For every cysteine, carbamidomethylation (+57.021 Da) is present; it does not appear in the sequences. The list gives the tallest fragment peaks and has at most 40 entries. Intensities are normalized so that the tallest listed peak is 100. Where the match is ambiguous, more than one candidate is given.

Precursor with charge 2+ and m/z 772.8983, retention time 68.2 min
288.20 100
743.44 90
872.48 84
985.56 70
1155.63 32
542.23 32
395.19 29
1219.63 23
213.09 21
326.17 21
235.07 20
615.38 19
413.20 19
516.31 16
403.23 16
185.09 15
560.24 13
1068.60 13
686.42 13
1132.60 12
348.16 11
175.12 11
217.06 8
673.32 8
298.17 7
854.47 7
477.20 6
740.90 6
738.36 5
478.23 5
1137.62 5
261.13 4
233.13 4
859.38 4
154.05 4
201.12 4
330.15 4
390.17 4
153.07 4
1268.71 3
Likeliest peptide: (+27.99)-AEISMLEGAVLDIR
Conf.: likely, 80%
Runners-up: AEIS(+27.99)MLEGAVLDIR [unlikely, 5%]
Protein match: Glutathione S-transferase class-mu 26 kDa isozyme (P08515) | Location: 90-103 | Protein's organism: Schistosoma japonicum
What each peak is (top candidate): 175.12 [y1+ +R], 288.20 [y2+ +I], 403.23 [y3+ +D], 516.31 [y4+ +L], 615.38 [y5+ +V], 686.42 [y6+ +A], 743.44 [y7+ +G], 872.48 [y8+ +E], 985.56 [y9+ +L], 560.24 [b5+], 673.32 [b6+ +L], 859.38 [b8+ +EG], 854.47 [y8-H2O+], 542.23 [b5-H2O+], 201.12 [int(IS)]

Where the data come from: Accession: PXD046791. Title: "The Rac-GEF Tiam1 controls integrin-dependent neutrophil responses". Material from Mus musculus was analysed. The study asks how the Rac-GEF Tiam1 controls neutrophil adhesion, migration and effector responses. Proteins binding nucleotide-free GST-Rac1-G15A were pulled down from fMLP-stimulated wild type and Tiam1 knockout mouse neutrophils and identified by mass spectrometry. Experimental condition: material: neutrophils; treatment: fMLP; bait GST-Rac1-G15A; extract: GST-Rac1-G15A pull-down, high-pH reversed-phase fractions. Digestion was done with trypsin. Data were collected with HCD fragmentation on Orbitrap Fusion Lumos.